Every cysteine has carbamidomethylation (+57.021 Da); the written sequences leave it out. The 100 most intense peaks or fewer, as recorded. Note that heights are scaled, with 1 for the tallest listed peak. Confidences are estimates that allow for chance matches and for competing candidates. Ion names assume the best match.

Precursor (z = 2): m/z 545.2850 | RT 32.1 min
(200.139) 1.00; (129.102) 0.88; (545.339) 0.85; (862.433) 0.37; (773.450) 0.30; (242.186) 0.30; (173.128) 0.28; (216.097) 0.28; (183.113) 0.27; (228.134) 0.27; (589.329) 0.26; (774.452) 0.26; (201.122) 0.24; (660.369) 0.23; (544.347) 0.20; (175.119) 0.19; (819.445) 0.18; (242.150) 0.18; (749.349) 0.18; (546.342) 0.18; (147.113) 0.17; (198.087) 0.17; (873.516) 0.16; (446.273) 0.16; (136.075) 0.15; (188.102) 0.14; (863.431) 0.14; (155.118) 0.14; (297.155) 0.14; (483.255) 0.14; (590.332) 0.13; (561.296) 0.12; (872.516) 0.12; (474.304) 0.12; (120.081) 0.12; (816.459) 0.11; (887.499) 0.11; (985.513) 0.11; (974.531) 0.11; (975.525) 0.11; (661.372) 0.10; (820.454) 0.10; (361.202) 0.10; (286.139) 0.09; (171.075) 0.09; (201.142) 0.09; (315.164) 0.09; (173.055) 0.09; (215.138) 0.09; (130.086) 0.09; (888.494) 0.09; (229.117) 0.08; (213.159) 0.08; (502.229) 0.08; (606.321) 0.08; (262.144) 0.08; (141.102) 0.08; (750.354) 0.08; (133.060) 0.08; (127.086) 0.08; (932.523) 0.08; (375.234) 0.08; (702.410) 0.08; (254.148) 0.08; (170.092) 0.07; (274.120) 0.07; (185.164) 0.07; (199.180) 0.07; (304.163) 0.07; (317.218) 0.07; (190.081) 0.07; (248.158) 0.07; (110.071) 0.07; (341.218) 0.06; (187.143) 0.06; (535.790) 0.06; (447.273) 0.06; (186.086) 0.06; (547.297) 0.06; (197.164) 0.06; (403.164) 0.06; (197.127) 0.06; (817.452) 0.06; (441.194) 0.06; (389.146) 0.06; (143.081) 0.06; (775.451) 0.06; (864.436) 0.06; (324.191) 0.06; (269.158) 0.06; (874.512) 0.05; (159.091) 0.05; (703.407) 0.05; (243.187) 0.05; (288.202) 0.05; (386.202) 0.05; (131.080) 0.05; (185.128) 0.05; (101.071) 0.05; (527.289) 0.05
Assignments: y(1) at 147.113; y(2) at 262.144; y(3) at 361.202; y(6) at 749.349; y(7) at 862.433; b(2) at 228.134; b(3) at 341.218; y(1)-H2O at 129.102; y(1)-NH3 at 130.086; b(3)-NH3 at 324.191; a(2) at 200.139; internal-CEV at 389.146; internal-LCE at 403.164; internal-LCEV at 502.229; a(2) 13C at 201.142; y(6) 13C at 750.354; y(7) 13C at 863.431; y(7) 13C2 at 864.436
Candidates, best first:
#1 NILCEVVDK (confidence 99%)
Modified residues: only the fixed ones | Elemental formula: C46H80N12O16S | Calculated mass: 1088.5536 Da | Precursor error: +1.7 ppm | Bonds covered: 5 of 8 | Precursor neutral mass: 1088.555 Da | Stretches of unproven order: N1-I2, C4-V6

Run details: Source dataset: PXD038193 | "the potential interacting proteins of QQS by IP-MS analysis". The origin of the sample is Arabidopsis thaliana. Experimental condition: material: anthers; time: flower stage 12-15; genotype: wild type; extract: anti-FLAG immunoprecipitation. Enzyme: trypsin. Precursors were fragmented using HCD; instrument: LTQ.